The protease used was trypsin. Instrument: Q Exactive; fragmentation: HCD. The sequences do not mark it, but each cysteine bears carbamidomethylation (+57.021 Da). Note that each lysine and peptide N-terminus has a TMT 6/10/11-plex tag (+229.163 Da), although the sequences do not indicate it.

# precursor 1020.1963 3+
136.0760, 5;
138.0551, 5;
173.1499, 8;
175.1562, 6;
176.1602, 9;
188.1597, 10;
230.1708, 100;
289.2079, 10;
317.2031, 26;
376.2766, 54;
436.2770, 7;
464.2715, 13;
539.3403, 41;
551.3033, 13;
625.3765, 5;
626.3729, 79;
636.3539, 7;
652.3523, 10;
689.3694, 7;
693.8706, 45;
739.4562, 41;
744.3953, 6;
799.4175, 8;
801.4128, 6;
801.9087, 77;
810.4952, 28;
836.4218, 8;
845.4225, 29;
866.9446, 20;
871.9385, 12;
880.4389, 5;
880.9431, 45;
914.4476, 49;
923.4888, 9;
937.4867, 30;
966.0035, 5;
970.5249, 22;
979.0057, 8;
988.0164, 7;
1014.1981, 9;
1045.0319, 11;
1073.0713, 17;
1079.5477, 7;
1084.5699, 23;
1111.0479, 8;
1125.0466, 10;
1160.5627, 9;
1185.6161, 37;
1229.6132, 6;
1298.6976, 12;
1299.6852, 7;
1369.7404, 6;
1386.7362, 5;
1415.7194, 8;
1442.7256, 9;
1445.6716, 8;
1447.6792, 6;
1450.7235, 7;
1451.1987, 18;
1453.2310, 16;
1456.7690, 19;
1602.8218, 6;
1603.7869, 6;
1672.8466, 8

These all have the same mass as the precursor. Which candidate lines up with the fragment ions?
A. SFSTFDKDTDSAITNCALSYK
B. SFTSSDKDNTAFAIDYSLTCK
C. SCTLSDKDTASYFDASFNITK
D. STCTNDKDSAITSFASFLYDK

Selected: A, SFSTFDKDTDSAITNCALSYK. Matching b and y ions: 32 for A, 7 for B, 3 for C and 2 for D.

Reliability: 99%
Annotated peaks: {"136.08": "immonium Y", "230.17": "tag ion", "289.21": "a_1+", "317.20": "b_1+", "376.28": "y_1+", "436.28": "a_2+", "464.27": "b_2+", "539.34": "y_2+", "551.30": "b_3+", "626.37": "y_3+", "636.35": "b_7++", "652.35": "b_4+", "689.37": "internal DKDT", "693.87": "b_8++", "739.46": "y_4+", "744.40": "b_9++", "799.42": "b_5+", "801.91": "b_10++", "810.50": "y_5+", "836.42": "b_11-H2O++", "845.42": "b_11++", "871.94": "b_12-H2O++", "880.94": "b_12++", "914.45": "b_6+", "937.49": "b_13++", "970.52": "y_6+", "979.01": "b_14-H2O++", "988.02": "b_14++", "1014.20": "precursor-H2O+++", "1045.03": "b_15++", "1073.07": "y_15++", "1084.57": "y_7+", "1125.05": "b_16++", "1160.56": "b_17++", "1185.62": "y_8+", "1298.70": "y_9+", "1369.74": "y_10+", "1386.74": "b_8+", "1456.77": "y_11+", "1602.82": "b_10+", "1672.85": "y_13+"}